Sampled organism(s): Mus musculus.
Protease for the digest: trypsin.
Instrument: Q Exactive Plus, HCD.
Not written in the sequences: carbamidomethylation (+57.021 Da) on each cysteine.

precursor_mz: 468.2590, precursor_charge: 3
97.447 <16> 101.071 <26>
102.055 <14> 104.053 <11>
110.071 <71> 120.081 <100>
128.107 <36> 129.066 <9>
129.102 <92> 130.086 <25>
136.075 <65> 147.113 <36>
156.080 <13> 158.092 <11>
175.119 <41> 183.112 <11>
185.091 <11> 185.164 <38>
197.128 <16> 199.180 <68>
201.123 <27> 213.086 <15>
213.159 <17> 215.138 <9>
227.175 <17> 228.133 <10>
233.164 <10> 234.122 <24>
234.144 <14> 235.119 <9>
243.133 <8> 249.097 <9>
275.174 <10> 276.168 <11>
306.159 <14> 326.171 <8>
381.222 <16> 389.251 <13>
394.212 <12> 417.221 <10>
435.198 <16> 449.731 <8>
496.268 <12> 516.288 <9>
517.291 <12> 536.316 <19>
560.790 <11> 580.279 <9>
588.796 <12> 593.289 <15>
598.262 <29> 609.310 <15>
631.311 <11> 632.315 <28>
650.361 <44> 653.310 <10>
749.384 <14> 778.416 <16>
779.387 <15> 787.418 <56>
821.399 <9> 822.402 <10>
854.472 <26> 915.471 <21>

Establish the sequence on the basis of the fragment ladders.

The 3+ precursor at m/z 468.2590 corresponds to a neutral mass of 1401.755 Da.

Take water plus a proton (19.018) as the start and read the y series from the C-terminus:
y1 175.119: +156.101 = R
y2 276.168: +101.049 = T
y3 389.251: +113.083 = L/I
y4 536.316: +147.065 = F
y5 650.361: +114.045 = N
y6 787.418: +137.057 = H
y7 915.471: +128.053 = Q
Interval from the last y ion to the full peptide (MH+): 487.29 = a gap of unknown composition

These singly charged ions give only part of the sequence: {487.29}QHNFLTR. L = Leu or Ile.

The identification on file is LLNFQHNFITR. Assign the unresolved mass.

487.29 = LLNF (calculated 487.279)
Calculated mass 1401.752 Da; observed 1401.755 Da.

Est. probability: 99%
Peak assignments: immonium F (120.08), immonium H (110.07), a2 (199.18), y6 (787.42), y5 (650.36), y1 (175.12), immonium Q (101.07), y7 (915.47), y4 (536.32), b2 (227.18), y3 (389.25), y6++ (394.21), y9++ (588.80), y1-NH3 (158.09), y2 (276.17), y9-NH3++ (580.28), y7-NH3++ (449.73)